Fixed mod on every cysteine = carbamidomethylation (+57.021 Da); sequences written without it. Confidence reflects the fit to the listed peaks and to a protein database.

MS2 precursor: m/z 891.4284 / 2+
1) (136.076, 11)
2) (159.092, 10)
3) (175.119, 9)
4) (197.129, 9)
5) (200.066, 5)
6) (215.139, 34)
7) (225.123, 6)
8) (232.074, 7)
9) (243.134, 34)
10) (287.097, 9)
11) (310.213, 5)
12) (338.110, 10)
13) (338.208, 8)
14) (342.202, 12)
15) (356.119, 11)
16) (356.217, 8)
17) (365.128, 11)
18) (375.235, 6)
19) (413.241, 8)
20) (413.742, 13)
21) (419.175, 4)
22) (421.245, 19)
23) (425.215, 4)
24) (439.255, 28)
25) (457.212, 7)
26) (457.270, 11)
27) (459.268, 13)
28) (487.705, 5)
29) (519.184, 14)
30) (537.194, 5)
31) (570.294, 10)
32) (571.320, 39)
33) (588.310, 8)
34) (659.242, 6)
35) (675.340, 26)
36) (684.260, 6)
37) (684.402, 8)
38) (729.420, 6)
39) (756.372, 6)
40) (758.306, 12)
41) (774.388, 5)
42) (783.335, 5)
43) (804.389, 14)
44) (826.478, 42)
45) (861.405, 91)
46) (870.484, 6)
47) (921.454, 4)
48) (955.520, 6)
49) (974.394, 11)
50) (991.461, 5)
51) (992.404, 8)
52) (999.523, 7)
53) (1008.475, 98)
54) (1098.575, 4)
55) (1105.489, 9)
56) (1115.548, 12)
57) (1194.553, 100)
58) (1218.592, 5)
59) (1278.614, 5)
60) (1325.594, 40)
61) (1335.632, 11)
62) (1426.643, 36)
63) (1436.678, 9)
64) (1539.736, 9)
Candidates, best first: {"ELLTMWFGESEANVR": "firm"}
Modifications: none
Molecular formula: C79H120N20O25S
Monoisotopic mass: 1780.8454 Da
Cleavages seen: 11 of 14
Species: Homo sapiens
Observed mass: 1780.842 Da
Residues whose order the peaks leave open: E1-L2, A12-V14
Explained peaks: 175.119 y1 +R, 459.268 y4 +ANV, 675.340 y6 +SE, 804.389 y7 +E, 861.405 y8 +G, 1008.475 y9 +F, 1325.594 y11 +MW, 1426.643 y12 +T, 1539.736 y13 +L, 243.134 b2 +EL, 356.217 b3 +L, 457.270 b4 +T, 588.310 b5 +M, 774.388 b6 +W, 921.454 b7 +F, 1194.553 b10 +GES, 991.461 y9-17, 225.123 b2-18, 338.208 b3-18, 439.255 b4-18, 570.294 b5-18, 756.372 b6-18, 215.139 a2, 419.175 internal TMW, 159.092 imm W

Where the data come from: Sample from Homo sapiens. Conditions of this sample: run type: fraction series; strain: MHCC97H; material: cells; health: hepatocellular carcinoma; method: Q Exactive, data-dependent LC-MS/MS; fraction: fraction 12. Fragmentation by HCD.